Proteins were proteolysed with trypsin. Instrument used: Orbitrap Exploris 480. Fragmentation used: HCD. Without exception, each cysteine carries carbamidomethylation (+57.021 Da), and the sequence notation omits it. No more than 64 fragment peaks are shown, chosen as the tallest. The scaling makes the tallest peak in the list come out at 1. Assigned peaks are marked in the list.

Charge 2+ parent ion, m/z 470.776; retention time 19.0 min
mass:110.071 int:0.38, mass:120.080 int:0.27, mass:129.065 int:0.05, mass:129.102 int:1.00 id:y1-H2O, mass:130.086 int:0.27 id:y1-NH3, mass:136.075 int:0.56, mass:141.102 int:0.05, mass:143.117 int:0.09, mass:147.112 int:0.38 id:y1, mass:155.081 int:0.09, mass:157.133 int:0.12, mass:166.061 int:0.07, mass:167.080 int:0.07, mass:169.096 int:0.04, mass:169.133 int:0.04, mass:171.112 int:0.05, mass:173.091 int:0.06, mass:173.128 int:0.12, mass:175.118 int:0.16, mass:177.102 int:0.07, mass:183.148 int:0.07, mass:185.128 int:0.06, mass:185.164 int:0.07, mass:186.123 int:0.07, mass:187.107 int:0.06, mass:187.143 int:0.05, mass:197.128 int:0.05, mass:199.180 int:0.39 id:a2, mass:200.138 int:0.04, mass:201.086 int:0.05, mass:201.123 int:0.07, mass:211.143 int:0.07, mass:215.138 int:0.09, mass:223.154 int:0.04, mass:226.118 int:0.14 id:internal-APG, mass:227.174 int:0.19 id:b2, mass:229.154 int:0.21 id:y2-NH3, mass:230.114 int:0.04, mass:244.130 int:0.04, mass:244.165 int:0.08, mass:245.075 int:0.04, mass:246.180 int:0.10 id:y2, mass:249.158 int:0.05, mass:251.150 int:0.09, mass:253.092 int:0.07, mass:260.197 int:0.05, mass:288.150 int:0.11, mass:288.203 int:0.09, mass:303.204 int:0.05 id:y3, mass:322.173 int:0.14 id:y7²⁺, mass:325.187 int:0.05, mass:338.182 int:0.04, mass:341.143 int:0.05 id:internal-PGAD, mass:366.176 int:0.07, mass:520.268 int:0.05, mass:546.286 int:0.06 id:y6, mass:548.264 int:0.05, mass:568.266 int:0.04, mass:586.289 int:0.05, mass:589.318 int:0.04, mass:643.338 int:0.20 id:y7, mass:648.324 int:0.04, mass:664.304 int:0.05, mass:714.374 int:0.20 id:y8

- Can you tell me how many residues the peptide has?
  Residues: 10.

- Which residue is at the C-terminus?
  K, that is, lysine.

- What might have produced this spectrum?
  LIAPGADGVK
Certainty: almost certain

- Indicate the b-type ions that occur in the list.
  b2.

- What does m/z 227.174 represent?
  mz=227.174; ion=b2; description=the first 2 residues (LI), charge 1+